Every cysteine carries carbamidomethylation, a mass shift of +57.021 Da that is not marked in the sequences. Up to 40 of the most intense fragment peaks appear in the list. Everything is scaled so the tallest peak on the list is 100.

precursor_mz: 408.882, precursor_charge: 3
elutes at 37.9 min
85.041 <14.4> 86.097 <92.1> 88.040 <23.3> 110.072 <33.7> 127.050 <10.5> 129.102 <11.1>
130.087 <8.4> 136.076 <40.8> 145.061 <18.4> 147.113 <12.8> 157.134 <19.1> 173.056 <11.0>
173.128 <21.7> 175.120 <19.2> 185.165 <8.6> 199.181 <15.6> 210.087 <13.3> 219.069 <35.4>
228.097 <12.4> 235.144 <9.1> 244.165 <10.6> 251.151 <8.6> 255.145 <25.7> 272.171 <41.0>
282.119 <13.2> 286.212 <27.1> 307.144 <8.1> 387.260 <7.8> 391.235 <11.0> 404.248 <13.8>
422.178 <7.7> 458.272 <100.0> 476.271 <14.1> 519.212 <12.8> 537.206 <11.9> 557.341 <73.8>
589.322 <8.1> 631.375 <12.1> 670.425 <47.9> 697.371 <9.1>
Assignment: DGTGSHLVSVPR (prob. 99%)
Elemental formula: C51H85N17O18 | Calculated monoisotopic mass: 1223.6258 Da | Explained intensity: 61% | Backbone bonds with an ion: 8 of 11 | From protein: 26S proteasome non-ATPase regulatory subunit 4 (Rpn10, P55035) | Organism: Drosophila melanogaster | Precursor neutral mass: 1223.624 Da
Interpreted peaks:
ion	m/z
Imm-L/I	86.097
a1	88.040
Imm-H	110.072
a2	145.061
b2	173.056
y1	175.120
internal HL	251.151
y2-NH3	255.145
y2	272.171
internal GSH	282.119
y7^2+	404.248
y4	458.272
y9^2+	476.271
b6-H2O	537.206
y5	557.341
y6	670.425

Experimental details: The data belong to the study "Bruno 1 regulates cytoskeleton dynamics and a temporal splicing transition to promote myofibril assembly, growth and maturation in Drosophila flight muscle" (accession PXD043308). Source organism: Drosophila melanogaster. Sample details: material: flight muscle. Proteolysis: trypsin. Run on Q Exactive HF, fragmented with HCD.